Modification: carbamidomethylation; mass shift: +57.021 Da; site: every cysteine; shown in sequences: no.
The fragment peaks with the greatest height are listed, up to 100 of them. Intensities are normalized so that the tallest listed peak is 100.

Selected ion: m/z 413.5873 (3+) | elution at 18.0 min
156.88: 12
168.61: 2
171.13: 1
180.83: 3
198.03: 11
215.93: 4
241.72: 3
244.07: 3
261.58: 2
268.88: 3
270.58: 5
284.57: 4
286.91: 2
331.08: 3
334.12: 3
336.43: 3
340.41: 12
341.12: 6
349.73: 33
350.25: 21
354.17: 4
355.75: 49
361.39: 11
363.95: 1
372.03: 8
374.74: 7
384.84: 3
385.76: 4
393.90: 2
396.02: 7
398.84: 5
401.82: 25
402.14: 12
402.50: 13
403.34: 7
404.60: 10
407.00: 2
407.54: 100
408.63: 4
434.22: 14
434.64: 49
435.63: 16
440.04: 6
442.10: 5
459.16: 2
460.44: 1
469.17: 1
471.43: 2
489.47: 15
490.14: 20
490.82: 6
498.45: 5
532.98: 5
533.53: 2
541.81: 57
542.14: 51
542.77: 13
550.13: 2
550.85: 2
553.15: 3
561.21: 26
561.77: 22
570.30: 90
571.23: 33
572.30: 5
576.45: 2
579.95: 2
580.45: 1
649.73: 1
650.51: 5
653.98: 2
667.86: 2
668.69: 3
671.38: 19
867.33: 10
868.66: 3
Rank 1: VGSQPVVIKSPK (confidence 0.99)
Modifications: none
Chemical formula: C56H99N15O16
Monoisotopic mass: 1237.7394 Da
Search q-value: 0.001
Measured neutral mass: 1237.740 Da
Fragment ions:
| m/z | ion |
|---|---|
| 407.54 | precursor-18(3+) |
| 570.30 | y11(2+) |
| 541.81 | y10(2+) |
| 434.64 | y8(2+) |
| 561.21 | y11-18(2+) |
| 671.38 | y6 |
| 156.88 | b2 |
| 867.33 | y8 |
| 372.03 | b4 |
| 442.10 | y4-17 |
| 215.93 | a3 |
| 385.76 | y7(2+) |
| 284.57 | b6(2+) |
| 331.08 | y3 |
| 334.12 | b7(2+) |

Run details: The specimen is from Dyscophus guineti. Secretions in water, C8 Sep-Pak cleanup, lyophilised, urea/DTT lysis, reduction, alkylation, trypsin digest, C18 desalting; nano-LC C18 PepMap gradient on Ultimate 3000 with Q Exactive Orbitrap, label-free DDA. Experimental condition: time: adult. Digestion of the proteins employed trypsin. Instrument used: Q Exactive. Fragment masses are of low resolution, good to about 0.5 m/z.